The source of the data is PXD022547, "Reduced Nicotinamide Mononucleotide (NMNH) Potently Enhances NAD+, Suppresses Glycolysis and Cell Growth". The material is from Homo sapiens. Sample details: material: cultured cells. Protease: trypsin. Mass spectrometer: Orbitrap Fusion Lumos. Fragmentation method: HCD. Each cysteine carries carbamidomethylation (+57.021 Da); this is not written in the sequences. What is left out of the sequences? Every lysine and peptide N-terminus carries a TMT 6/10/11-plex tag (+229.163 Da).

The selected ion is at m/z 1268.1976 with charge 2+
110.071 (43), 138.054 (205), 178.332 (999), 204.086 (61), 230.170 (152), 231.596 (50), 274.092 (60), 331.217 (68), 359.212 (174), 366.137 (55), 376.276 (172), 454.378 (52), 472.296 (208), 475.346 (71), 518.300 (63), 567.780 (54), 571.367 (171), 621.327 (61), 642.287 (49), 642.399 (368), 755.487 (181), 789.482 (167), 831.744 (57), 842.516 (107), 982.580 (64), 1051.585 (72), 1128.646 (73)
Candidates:
  EIVAISSAQLQDFDWQVK (99%)
Modified residues: only the fixed ones
Calculated mass: 2534.3786 Da
Error: +0.8 ppm
Taxon: Homo sapiens
Identified fragments: 376.276 -> y1+ +K | 475.346 -> y2+ +V | 789.482 -> y4+ +WQ | 1051.585 -> y6+ +FD | 359.212 -> b1+ +E | 472.296 -> b2+ +I | 571.367 -> b3+ +V | 642.399 -> b4+ +A | 755.487 -> b5+ +I | 842.516 -> b6+ +S | 1128.646 -> b9+ +SAQ | 982.580 -> b8-H2O+ | 331.217 -> a1+ | 230.170 -> tag ion